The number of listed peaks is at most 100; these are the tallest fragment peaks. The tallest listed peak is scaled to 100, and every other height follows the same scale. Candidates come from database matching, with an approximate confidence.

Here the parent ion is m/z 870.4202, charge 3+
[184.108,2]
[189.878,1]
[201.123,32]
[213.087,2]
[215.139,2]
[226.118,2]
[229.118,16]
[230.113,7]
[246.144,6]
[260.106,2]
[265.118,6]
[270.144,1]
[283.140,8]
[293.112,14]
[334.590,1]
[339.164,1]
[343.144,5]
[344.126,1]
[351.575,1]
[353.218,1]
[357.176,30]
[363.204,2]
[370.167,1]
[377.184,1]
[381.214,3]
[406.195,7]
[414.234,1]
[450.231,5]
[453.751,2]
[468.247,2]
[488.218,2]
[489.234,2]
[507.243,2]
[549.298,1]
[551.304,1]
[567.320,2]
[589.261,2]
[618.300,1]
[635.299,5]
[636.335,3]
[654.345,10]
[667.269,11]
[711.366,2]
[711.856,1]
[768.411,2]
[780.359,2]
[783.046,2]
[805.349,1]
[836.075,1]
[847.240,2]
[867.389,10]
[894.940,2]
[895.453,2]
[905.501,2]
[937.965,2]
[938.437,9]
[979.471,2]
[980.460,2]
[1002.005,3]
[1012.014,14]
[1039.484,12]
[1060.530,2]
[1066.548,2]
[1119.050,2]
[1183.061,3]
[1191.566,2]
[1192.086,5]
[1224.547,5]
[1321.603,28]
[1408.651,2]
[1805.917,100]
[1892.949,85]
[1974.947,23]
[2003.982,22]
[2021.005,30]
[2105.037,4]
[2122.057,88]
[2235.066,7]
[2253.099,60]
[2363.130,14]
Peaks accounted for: 201.123 is a2, 215.139 is TI internal, 229.118 is b2, 230.113 is TQ internal, 260.106 is QM internal, 339.164 is b3-H2O, 357.176 is b3, 488.218 is b4, 589.261 is b5, 711.366 is y13(2+), 905.501 is y7, 937.965 is y18-H2O(2+), 1002.005 is y19-H2O(2+), 1060.530 is y9-NH3, 1805.917 is y17, 1892.949 is y18, 2003.982 is y19-NH3, 2021.005 is y19, 2105.037 is y20-NH3, 2122.057 is y20, 2235.066 is y21-H2O, 2253.099 is y21, 2363.130 is y22-H2O
ID: DIQMTQSPSSLSASVGDRVTITC[+57.0215]R
Match confidence: 0.85
Mods: carbamidomethylation on C23
Elemental formula: C105H181N33O40S2
Calculated monoisotopic mass: 2608.2585 Da
Mass error: -7.6 ppm
Intensity explained: 67%
Cleavages seen: 8 of 23
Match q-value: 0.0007
Observed mass: 2608.239 Da

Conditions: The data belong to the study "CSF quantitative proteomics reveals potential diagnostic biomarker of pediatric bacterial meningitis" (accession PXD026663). Origin (species): Homo sapiens. Experimental condition: material: cerebrospinal fluid. Peptides were produced with trypsin as the protease. Instrument for these spectra: Q Exactive. Fragment peaks have been charge-reduced to 1+ wherever their charge could be determined.